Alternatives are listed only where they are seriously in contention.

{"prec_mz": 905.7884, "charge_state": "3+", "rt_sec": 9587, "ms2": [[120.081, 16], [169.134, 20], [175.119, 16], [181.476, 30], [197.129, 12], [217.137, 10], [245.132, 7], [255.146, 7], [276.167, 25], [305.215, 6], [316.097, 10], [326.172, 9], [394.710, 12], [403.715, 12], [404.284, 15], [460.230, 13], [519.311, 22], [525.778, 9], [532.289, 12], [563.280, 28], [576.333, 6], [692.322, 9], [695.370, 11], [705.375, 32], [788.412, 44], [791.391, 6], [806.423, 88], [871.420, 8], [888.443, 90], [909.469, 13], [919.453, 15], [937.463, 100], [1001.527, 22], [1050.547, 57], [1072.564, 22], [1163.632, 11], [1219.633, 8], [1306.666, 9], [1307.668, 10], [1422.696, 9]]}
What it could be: {"[TMTpro]-VDGETMIIMDSFALPVEGTETR": 0.99}
Formula: C111[13C]7H192N26[15N]2O40S2; Calculated mass: 2714.3468 Da; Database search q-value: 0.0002; Precursor neutral mass: 2714.343 Da; Order not shown by the fragments: M9-D10, G18-E20
Peaks accounted for:
ion	m/z
y1	175.119
y2	276.167
y5	563.280
y6	692.322
y7	791.391
y8	888.443
y9	1001.527
y10	1072.564
y11	1219.633
y12	1306.666
b1	404.284
b2	519.311
b3	576.333
b4	705.375
b5	806.423
b6	937.463
b7	1050.547
b8	1163.632
y8-NH3	871.420
b5-H2O	788.412
b6-H2O	919.453
a6	909.469
internal PV-CO	169.134
internal PV	197.129
internal MI-CO	217.137
internal MI	245.132
internal PVE	326.172
imm. F	120.081
tag ion	305.215
y12+i	1307.668

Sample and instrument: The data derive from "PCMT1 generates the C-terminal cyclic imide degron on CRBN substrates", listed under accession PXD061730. Species listed for the study: Homo sapiens and Mus musculus. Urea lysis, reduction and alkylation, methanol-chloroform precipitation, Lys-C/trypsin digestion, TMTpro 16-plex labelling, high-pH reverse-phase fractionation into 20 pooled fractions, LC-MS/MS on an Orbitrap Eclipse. Proteins were digested with trypsin. Spectra from Orbitrap Eclipse, fragmentation method HCD.